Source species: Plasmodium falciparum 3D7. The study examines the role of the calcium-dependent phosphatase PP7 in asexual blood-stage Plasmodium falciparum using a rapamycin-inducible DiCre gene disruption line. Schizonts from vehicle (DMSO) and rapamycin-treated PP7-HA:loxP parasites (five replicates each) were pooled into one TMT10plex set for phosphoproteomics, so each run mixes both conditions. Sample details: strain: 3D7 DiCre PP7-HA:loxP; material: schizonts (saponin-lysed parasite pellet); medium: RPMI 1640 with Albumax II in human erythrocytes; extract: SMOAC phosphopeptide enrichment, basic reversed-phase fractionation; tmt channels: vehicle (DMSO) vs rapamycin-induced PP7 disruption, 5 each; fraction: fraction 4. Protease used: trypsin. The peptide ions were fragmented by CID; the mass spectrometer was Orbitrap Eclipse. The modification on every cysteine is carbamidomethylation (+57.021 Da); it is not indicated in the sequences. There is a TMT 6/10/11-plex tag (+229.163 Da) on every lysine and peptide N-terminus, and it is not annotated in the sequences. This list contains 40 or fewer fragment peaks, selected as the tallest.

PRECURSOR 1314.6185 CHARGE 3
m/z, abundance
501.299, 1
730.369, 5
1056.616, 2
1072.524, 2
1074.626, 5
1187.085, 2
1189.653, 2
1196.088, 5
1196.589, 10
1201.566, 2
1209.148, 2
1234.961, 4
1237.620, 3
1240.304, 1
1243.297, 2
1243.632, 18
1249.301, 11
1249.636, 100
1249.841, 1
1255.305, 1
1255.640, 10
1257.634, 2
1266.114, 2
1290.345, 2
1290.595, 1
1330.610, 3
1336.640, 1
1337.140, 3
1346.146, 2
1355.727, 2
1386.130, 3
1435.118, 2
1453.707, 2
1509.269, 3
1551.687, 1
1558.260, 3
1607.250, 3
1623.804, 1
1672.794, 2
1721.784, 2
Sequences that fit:
  RDNDNVEEEPACFLKDT(ph)T(ph)DEELVVEK (0.90)
Molecular formula: C153[13C]12H266N37[15N]3O64P2S
Theoretical neutral mass: 3940.8299 Da
Explained intensity: 19%
Bond coverage: 8 of 25
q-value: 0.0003
Observed mass: 3940.834 Da
Peak labels: 1074.626 is y7 | 1189.653 is y8 | 1551.687 is y10 | 501.299 is b2 | 730.369 is b4 | 1072.524 is b7 | 1201.566 is b8 | 1330.610 is b9 | 1196.088 is b16^2 | 1056.616 is y7-H2O | 1453.707 is y10-H3PO4 | 1257.634 is y17-H3PO4^2 | 1187.085 is b16-H2O^2 | 1196.589 is b16^2 M+1